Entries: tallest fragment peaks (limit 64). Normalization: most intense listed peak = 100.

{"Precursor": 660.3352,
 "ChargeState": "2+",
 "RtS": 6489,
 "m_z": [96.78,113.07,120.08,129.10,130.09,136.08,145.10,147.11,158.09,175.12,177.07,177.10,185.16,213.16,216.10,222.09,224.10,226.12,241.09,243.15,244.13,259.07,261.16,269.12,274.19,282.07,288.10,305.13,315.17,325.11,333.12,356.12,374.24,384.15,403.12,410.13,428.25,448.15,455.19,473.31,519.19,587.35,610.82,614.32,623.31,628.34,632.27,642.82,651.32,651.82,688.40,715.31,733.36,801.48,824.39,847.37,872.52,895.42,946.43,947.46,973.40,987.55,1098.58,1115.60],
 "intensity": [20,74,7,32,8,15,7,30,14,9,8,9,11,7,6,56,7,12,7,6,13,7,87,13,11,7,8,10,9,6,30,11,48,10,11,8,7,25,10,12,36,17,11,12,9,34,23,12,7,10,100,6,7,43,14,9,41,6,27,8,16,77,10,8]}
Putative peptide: (+57.02)-M(+15.99)QDAITNVINK, 0.90
Monoisotopic mass: 1318.6551 Da | Error: +0.6 ppm | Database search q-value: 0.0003 | Precursor neutral mass: 1318.656 Da | Order not shown by the fragments: none
Assignments:
* 147.11 = y1
* 261.16 = y2
* 374.24 = y3
* 473.31 = y4
* 587.35 = y5
* 688.40 = y6
* 801.48 = y7
* 872.52 = y8
* 987.55 = y9
* 1115.60 = y10
* 333.12 = b2
* 448.15 = b3
* 519.19 = b4
* 632.27 = b5
* 946.43 = b8
* 129.10 = y1-H2O
* 130.09 = y1-NH3
* 243.15 = y2-H2O
* 244.13 = y2-NH3
* 428.25 = y8-NH3++
* 1098.58 = y10-NH3
* 269.12 = b2-CH4SO
* 384.15 = b3-CH4SO
* 455.19 = b4-CH4SO
* 715.31 = b6-H2O
* 177.07 = a1
* 305.13 = a2
* 628.34 = precursor-CH4SO++
* 651.32 = precursor-H2O++
* 651.82 = precursor-NH3++
* 185.16 = internal VI-CO
* 213.16 = internal VI
* 216.10 = internal TN
* 315.17 = internal TNV

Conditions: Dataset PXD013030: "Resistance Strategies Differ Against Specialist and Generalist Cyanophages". Digestion enzyme: trypsin. Instrument = Q Exactive; fragmentation = HCD.